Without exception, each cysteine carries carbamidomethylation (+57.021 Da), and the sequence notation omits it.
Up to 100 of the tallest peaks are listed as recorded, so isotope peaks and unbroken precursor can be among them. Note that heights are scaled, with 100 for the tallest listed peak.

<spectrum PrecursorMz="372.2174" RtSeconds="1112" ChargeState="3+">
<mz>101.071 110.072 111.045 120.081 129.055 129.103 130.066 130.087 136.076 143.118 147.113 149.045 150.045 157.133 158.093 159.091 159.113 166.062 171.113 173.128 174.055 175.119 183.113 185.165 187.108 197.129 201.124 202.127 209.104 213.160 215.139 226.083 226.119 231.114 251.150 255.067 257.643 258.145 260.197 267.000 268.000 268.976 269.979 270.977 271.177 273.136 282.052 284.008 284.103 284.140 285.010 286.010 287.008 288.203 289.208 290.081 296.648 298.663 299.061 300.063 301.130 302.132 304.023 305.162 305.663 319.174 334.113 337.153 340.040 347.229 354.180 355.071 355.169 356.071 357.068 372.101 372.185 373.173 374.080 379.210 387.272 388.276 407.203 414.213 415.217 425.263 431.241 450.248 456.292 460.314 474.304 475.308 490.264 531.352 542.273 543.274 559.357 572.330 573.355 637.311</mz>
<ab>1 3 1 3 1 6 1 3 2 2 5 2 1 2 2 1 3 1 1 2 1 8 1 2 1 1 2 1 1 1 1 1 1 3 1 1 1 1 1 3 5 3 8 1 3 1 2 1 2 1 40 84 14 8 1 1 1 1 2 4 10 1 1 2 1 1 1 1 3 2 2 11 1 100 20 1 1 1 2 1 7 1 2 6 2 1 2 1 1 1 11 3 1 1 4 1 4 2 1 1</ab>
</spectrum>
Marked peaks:
* 101.071 = immonium Q
* 110.072 = immonium H
* 136.076 = immonium Y
* 158.093 = y1-NH3
* 175.119 = y1
* 271.177 = y2-NH3
* 273.136 = a2
* 288.203 = y2
* 289.208 = y2 iso1
* 301.130 = b2
* 302.132 = b2 iso1
* 387.272 = y3
* 388.276 = y3 iso1
* 414.213 = b3
* 415.217 = b3 iso1
* 456.292 = y4-H2O
* 474.304 = y4
* 475.308 = y4 iso1
* 542.273 = b4
* 543.274 = b4 iso1
Top hit: YHLQVSVLR
Assignment confidence: fairly high
Modified residues: none
Theoretical neutral mass: 1113.6295 Da
Intensity explained: 16%
Stretches of unproven order: Y1-H2

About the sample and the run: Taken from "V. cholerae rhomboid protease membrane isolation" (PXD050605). Organism: Vibrio cholerae O1 biovar El Tor str. N16961. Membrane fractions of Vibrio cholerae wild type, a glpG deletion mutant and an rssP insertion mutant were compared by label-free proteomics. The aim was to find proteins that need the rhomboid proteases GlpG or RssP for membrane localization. Enzyme: trypsin. The instrument used was Orbitrap Fusion Lumos.